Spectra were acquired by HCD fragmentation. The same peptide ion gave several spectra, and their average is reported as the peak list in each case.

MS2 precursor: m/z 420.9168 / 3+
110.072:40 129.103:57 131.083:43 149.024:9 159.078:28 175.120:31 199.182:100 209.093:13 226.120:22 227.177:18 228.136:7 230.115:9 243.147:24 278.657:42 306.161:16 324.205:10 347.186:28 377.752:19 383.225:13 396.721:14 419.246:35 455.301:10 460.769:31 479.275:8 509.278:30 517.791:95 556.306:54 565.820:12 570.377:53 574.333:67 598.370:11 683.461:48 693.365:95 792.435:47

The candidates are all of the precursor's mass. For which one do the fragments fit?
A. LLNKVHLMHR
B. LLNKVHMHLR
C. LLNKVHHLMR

Choice C, LLNKVHHLMR. Matched b and y ions per candidate: 11 for A, 11 for B and 13 for C.

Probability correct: 99%
Matched peaks:
ion	m/z
immonium H	110.072
y1	175.120
a2	199.182
b2	227.177
internal LN	228.136
internal NK	243.147
y4++	278.657
y2	306.161
y5++	347.186
y9+++	383.225
y6++	396.721
y3	419.246
internal LNKV	455.301
y7++	460.769
internal NKVH	479.275
y8-NH3++	509.278
y8++	517.791
y4	556.306
y9-NH3++	565.820
y9++	574.333
y5	693.365
y6	792.435